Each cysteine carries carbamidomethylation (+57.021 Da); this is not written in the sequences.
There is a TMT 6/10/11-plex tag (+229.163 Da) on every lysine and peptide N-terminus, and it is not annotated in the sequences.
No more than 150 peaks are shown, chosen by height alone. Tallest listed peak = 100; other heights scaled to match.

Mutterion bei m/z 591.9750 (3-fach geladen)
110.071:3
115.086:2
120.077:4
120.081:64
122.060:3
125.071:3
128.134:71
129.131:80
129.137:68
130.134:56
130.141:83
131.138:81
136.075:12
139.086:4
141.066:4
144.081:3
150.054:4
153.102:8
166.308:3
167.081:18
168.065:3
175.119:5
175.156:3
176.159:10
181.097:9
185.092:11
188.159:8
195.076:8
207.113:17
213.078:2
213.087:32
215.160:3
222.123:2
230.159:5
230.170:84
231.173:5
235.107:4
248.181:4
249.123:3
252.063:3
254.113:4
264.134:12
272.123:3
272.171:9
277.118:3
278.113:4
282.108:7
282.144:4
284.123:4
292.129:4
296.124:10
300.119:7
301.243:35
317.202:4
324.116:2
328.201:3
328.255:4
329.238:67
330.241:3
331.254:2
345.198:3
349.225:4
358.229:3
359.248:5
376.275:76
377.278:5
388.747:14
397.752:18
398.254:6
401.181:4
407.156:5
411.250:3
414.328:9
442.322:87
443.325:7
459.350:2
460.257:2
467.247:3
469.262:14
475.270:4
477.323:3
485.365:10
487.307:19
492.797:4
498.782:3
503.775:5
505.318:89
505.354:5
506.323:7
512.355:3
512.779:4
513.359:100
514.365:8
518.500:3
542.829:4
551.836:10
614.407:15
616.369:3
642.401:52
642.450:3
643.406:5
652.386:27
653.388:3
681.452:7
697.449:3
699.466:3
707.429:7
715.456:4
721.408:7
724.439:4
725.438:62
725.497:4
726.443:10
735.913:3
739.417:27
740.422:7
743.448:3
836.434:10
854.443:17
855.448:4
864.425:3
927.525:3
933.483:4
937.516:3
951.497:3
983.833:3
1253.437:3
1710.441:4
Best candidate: VLAET(ph)PDSFEK (0.99)
Mods: phosphorylation on T5 | Molecular formula: C71[13C]8H127N14[15N]2O27P | Precursor error: +1.6 ppm | Intensity explained: 79% | Backbone bonds with an ion: 10 of 10 | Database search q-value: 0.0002 | Protein match: Nuclear pore complex protein Nup88 (NUP88, Q99567) | Stretches of unproven order: none
Fragment annotation:
120.08  F immonium
128.13  reporter ion
129.13  reporter ion
129.14  reporter ion
130.13  reporter ion
130.14  reporter ion
131.14  reporter ion
185.09  int PD-CO
207.11  int SF-CO
213.09  int PD
230.17  whole tag
231.17  whole tag+i
235.11  int SF
249.12  int FE-CO
277.12  int FE
282.11  int PDS-H2O
300.12  int PDS
301.24  a1
329.24  b1
330.24  b1+i
359.25  y1-NH3
376.28  y1
377.28  y1+i
414.33  a2
442.32  b2
443.33  b2+i
467.25  y6-H2O^2
485.37  a3
487.31  y2-H2O
505.32  y2
506.32  y2+i
513.36  b3
514.37  b3+i
614.41  a4
642.40  b4
643.41  b4+i
652.39  y3
653.39  y3+i
721.41  y4-H2O
725.44  b5-H3PO4
726.44  b5-H3PO4+i
739.42  y4
740.42  y4+i
836.43  y5-H2O
854.44  y5
855.45  y5+i
933.48  y6-H2O
937.52  b7-H3PO4
951.50  y6

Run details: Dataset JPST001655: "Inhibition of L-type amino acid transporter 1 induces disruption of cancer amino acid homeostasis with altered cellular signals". Source organism: Homo sapiens. Experimental condition: material: biliary tract cancer cells; strain: KKU-100; time: 30 min; extract: Fe(III)-IMAC phosphopeptide enrichment. For digestion, trypsin was used. Acquisition instrument: Q Exactive.